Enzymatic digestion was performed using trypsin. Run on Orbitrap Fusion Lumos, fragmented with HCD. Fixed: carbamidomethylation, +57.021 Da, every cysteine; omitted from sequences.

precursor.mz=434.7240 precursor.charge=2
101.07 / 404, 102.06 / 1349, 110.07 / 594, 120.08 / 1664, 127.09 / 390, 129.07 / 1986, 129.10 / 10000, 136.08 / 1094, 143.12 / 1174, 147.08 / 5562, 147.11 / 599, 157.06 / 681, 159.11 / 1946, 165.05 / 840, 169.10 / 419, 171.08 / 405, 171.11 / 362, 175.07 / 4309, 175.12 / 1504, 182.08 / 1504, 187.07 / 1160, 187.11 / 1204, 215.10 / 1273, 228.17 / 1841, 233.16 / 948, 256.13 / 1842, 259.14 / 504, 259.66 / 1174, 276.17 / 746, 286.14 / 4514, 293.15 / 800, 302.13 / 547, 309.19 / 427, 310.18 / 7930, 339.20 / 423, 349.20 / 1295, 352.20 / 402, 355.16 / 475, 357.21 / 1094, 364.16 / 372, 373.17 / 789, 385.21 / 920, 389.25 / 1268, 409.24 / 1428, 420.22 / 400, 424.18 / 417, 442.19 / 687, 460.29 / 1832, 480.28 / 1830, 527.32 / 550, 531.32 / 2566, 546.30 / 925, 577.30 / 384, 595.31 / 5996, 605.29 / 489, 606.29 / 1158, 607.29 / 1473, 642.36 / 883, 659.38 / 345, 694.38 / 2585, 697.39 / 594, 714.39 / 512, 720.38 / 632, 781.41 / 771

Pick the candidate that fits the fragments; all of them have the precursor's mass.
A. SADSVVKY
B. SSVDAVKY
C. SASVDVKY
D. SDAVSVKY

Answer: B
b and y ions matched: 4 for A, 8 for B, 4 for C and 5 for D.

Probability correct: 99%
Fragment matches: 136.08 (imm. Y) | 147.08 (a2) | 157.06 (b2-H2O) | 175.07 (b2) | 182.08 (y1) | 256.13 (b3-H2O) | 286.14 (internal-VDA) | 293.15 (y2-NH3) | 302.13 (internal-SVD) | 310.18 (y2) | 373.17 (internal-SVDA) | 385.21 (internal-VDAV) | 409.24 (y3) | 442.19 (b5-H2O) | 480.28 (y4) | 577.30 (y5-H2O) | 595.31 (y5) | 694.38 (y6) | 781.41 (y7)